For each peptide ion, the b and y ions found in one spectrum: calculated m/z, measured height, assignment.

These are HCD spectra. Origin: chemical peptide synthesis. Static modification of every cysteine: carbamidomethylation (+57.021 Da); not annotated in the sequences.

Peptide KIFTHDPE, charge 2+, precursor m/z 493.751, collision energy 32
148.060	2	y1
242.186	3	b2
245.113	100	y2
360.140	10	y3
371.698	10	b6(2+)
389.255	3	b3
420.224	2	b7(2+)
490.302	2	b4
497.199	10	y4
598.247	9	y5
627.361	6	b5
742.388	36	b6
745.315	22	y6
858.399	9	y7

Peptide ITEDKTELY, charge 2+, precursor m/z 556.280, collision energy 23
182.081	93	y1
215.139	92	b2
295.165	22	y2
344.182	4	b3
409.201	8	b7(2+)
449.214	3	y7(2+)
459.209	4	b4
465.743	25	b8(2+)
499.737	23	y8(2+)
525.255	3	y4
587.304	6	b5
653.350	5	y5
688.351	3	b6
768.377	19	y6
817.394	36	b7
897.420	100	y7
930.478	59	b8
998.468	59	y8

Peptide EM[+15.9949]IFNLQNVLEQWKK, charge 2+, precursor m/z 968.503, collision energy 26
275.208	50	y2
277.085	75	b2
390.169	75	b3
461.287	50	y3
589.346	50	y4
718.388	50	y5
764.365	50	b6
830.464	75	y13(2+)
831.472	100	y6
1044.584	75	y8
1172.642	75	y9
1285.726	50	y10
1399.769	50	y11

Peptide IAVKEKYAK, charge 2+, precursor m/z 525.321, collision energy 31
147.113	21	y1
185.128	56	b2
218.150	14	y2
284.197	7	b3
381.213	13	y3
383.727	13	y6(2+)
433.261	75	y7(2+)
452.269	7	b8(2+)
468.779	100	y8(2+)
509.308	9	y4
541.334	6	b5
638.351	46	y5
669.429	4	b6
766.446	54	y6
832.493	8	b7
865.514	50	y7
903.530	16	b8
936.551	28	y8

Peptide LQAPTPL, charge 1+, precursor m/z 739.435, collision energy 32
229.155	100	y2
242.150	26	b2
313.187	17	b3
330.202	7	y3
410.240	1	b4
427.255	16	y4
498.292	12	y5
511.287	4	b5

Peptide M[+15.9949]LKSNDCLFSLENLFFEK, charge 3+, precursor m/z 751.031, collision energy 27
147.113	11	y1
261.127	5	b2
276.155	16	y2
353.165	3	b6(2+)
389.222	3	b3
423.224	38	y3
433.181	38	b7(2+)
489.723	27	b8(2+)
520.277	5	y8(2+)
563.257	13	b9(2+)
563.793	1	y9(2+)
570.292	42	y4
590.297	2	b5
606.773	15	b10(2+)
637.327	11	y10(2+)
663.315	2	b11(2+)
683.376	13	y5
705.324	16	b6
727.836	2	b12(2+)
784.858	3	b13(2+)
797.419	41	y6
831.398	1	y13(2+)
841.400	17	b14(2+)
865.354	50	b7
926.462	80	y7
978.438	62	b8
995.983	2	y16(2+)
1039.546	42	y8
1125.507	12	b9
1126.578	100	y9
1212.539	6	b10
1273.646	53	y10
1386.730	4	y11
1568.708	1	b13

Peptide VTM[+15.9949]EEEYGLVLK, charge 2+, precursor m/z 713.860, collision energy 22
147.113	13	y1
201.123	18	b2
260.197	24	y2
348.159	8	b3
359.265	17	y3
472.349	4	y4
477.201	11	b4
529.371	17	y5
606.244	10	b5
613.802	100	y10(2+)
664.326	73	y11(2+)
692.434	17	y6
735.287	7	b6
821.477	16	y7
898.350	4	b7
950.519	15	y8
955.371	2	b8
1068.455	6	b9
1079.562	24	y9
1167.524	7	b10
1226.597	15	y10
1280.608	3	b11
1327.645	2	y11